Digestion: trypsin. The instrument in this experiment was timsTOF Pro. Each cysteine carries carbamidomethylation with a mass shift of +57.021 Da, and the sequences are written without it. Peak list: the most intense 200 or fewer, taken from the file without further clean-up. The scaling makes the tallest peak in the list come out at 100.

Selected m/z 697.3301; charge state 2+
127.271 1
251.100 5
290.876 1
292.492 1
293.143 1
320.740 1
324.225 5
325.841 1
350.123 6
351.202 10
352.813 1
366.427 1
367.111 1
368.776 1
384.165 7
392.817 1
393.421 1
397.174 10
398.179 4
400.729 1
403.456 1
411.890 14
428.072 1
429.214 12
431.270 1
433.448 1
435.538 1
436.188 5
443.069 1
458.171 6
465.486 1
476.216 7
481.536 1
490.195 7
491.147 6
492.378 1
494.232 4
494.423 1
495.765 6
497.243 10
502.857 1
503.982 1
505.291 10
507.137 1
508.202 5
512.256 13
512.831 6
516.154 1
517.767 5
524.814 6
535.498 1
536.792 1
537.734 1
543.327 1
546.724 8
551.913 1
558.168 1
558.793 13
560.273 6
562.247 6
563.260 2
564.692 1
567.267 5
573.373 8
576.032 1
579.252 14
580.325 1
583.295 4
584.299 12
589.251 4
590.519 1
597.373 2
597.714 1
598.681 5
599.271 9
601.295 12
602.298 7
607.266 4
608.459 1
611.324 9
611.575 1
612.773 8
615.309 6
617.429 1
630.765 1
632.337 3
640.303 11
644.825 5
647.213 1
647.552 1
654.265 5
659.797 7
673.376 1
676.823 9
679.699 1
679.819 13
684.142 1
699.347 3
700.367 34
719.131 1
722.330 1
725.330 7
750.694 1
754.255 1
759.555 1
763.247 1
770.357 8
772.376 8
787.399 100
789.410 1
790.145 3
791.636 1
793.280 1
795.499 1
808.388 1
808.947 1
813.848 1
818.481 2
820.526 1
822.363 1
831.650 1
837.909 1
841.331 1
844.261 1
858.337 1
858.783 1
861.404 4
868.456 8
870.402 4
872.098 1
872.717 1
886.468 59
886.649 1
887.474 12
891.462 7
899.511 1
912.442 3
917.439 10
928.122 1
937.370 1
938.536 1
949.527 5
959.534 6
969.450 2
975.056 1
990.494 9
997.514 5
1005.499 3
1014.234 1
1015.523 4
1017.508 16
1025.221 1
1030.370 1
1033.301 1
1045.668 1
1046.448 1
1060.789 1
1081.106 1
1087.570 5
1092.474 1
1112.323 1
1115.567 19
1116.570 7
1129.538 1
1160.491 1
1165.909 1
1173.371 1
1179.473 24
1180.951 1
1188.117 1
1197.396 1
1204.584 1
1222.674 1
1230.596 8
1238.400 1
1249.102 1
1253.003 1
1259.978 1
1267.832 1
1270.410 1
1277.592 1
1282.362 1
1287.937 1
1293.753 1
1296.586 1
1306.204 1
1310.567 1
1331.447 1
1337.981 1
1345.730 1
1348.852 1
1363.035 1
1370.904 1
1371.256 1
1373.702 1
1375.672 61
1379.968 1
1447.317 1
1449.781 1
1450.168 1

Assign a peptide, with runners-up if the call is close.
1) YDTQVSVSHTTR | 0.99

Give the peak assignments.
  787.399 y(7)+
  886.468 y(8)+
  700.367 y(6)+
  1115.567 y(10)+
  887.474 y(8)+ isotope
  601.295 y(5)+
  497.243 y(4)-NH3+
  1230.596 y(11)+
  868.456 y(8)-H2O+
  490.195 b(4)-H2O+
  1116.570 y(10)+ isotope
  602.298 y(5)+ isotope
  508.202 b(4)+
  251.100 a(2)+
  583.295 y(5)-H2O+
  589.251 b(5)-H2O+
  607.266 b(5)+

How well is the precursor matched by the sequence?
The error is -12.7 ppm, given a calculated m/z of 697.3390.

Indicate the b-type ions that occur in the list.
b4 and b5.

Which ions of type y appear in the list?
y5, y6, y7, y8, y10 and y11.